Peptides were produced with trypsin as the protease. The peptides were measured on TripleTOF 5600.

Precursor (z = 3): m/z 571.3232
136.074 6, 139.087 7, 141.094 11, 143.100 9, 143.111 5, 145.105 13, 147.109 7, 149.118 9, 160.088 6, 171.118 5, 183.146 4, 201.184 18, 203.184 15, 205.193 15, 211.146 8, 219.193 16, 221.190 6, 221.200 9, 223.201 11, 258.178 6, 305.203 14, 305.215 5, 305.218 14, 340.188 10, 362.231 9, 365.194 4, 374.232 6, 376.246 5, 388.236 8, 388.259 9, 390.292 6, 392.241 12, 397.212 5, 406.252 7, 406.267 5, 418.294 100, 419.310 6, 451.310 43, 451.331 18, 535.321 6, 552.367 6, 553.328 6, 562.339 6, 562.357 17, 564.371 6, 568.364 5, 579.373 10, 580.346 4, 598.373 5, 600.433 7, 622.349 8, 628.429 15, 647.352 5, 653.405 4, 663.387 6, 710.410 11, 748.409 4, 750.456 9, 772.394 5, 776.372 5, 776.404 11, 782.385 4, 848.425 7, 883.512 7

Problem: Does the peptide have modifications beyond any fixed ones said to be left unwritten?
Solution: Yes. Mods: an iTRAQ 8-plex tag on the N-terminus and an iTRAQ 8-plex tag on K10.

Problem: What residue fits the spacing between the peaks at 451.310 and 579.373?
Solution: Delta = 128.063; match: glutamine (Q) (residue mass 128.059).

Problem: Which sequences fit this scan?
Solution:
1. [+304.2054]-LPLEGSTMQK[+304.2054] (90%)

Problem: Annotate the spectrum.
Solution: b1+ at 418.294, y1+ at 451.310, y2+ at 579.373, a3+ at 600.433, b3+ at 628.429, y3+ at 710.410, b6-H2O+ at 883.512

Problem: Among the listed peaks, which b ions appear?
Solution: b1 and b3.

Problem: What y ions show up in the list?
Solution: y1, y2 and y3.

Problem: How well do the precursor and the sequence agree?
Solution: theoretical_mz=571.3339; error=-18.8 ppm.

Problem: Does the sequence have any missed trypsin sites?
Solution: No site was missed.